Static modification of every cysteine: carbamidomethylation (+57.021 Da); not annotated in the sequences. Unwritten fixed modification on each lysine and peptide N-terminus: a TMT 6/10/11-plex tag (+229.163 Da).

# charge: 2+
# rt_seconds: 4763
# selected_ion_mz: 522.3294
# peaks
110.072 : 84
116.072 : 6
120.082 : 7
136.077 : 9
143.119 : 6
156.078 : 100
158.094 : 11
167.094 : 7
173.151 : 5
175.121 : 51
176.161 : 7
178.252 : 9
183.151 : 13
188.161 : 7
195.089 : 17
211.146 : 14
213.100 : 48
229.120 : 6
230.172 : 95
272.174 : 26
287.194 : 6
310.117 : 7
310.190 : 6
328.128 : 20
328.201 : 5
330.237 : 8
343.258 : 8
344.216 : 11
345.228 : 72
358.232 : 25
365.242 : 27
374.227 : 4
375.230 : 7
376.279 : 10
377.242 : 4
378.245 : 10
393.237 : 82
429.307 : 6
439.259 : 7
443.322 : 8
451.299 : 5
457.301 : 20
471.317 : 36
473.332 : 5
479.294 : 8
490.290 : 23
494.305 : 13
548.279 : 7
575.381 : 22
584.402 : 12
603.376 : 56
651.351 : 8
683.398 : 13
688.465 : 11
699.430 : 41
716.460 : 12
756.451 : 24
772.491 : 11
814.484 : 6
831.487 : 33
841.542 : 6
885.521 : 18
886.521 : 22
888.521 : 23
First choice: GAIIDGLR - secure, 99%
PTMs: only the fixed ones; Formula: C43[13C]4H83N12[15N]O13; Monoisotopic mass: 1042.6338 Da; Share of listed intensity explained: 30%; Bonds covered: 7 of 7; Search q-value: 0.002; From protein: RNA polymerase, sigma 28 subunit, FliA/WhiG (Dhaf_4127, B8FTP4); Position in protein: 78-85; Order taken from the database: none
Fragment ions:
tag ion 230.172
y3 345.228
y1 175.121
b5 699.430
b3 471.317
b2 358.232
b6 756.451
b4 584.402
y1-NH3 158.094
a3 443.322
a2 330.237
b1 287.194
y3-NH3 328.201

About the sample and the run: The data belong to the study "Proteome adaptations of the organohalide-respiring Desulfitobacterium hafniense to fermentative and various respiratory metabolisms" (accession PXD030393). The sample comes from Desulfitobacterium hafniense DCB-2. Conditions of this sample: strain: DCB-2; material: cells; extract: OFF-Gel peptide fraction; fraction: 05. Cleaved with trypsin. Tandem mass spectra were obtained on Orbitrap Fusion Lumos by means of HCD fragmentation.